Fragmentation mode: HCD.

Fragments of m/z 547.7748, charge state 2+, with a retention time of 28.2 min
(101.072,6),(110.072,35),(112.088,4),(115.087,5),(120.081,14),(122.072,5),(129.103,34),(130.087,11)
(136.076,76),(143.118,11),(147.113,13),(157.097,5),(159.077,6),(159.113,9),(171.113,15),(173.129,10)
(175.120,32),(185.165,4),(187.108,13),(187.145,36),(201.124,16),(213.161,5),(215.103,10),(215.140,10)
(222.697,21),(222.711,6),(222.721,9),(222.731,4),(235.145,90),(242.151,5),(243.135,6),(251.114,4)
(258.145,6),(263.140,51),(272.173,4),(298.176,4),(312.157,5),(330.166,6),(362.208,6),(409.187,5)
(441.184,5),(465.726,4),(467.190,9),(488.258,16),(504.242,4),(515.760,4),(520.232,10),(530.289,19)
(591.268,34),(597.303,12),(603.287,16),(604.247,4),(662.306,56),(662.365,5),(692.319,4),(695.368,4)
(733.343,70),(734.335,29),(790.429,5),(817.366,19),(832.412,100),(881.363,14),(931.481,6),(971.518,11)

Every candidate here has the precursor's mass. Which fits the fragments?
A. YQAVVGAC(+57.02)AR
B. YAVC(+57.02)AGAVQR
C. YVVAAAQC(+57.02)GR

YVVAAAQC(+57.02)GR (C).

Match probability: 0.99
Assigned peaks: y1+ at 175.120; y4+ at 520.232; y5+ at 591.268; y6+ at 662.306; y7+ at 733.343; y8+ at 832.412; y9+ at 931.481; b2+ at 263.140; b3+ at 362.208; a2+ at 235.145; internal VA-CO at 143.118; internal VA at 171.113; internal VAA at 242.151; imm. Q at 101.072; imm. R-NH3 at 112.088; imm. Y at 136.076